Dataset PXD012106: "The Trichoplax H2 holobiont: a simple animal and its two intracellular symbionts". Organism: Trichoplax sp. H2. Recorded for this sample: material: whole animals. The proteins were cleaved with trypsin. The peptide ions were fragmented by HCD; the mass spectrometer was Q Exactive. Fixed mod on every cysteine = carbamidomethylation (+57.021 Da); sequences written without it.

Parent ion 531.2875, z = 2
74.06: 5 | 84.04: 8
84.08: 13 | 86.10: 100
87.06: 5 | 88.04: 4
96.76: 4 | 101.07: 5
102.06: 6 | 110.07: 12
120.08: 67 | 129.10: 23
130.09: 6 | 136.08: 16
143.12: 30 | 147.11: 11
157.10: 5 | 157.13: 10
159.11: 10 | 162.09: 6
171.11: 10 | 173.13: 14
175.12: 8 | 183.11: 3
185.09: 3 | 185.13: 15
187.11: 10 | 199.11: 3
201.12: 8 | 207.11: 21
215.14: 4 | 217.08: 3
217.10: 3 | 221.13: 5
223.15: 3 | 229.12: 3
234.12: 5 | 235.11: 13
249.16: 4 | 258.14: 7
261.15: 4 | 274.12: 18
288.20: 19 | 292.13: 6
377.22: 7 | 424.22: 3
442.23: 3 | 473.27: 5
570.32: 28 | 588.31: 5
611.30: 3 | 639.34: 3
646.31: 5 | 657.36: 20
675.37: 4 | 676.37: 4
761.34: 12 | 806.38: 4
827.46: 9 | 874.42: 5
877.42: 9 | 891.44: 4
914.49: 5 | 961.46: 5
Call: FSGISPPTQK (99%)
Chemical formula: C48H76N12O15
Monoisotopic mass: 1060.5553 Da
Matched intensity: 66%
Bond coverage: 7 of 9
Measured neutral mass: 1060.560 Da
Residues the ladder does not order: P7-Q9
Matched peaks:
147.11  y1
473.27  y4
570.32  y5
657.36  y6
827.46  y8
914.49  y9
235.11  b2
292.13  b3
129.10  y1-H2O
130.09  y1-NH3
258.14  y2-NH3
217.10  b2-H2O
274.12  b3-H2O
207.11  a2
143.12  GI-CO internal
157.10  SP-CO internal
171.11  GI internal
173.13  IS-CO internal
183.11  IS-H2O internal
185.09  SP internal
199.11  PT internal
201.12  IS internal
424.22  PPTQ internal
74.06  imm. T
84.04  imm. Q-NH3
84.08  imm. K-NH3
86.10  imm. L/I
101.07  imm. Q
120.08  imm. F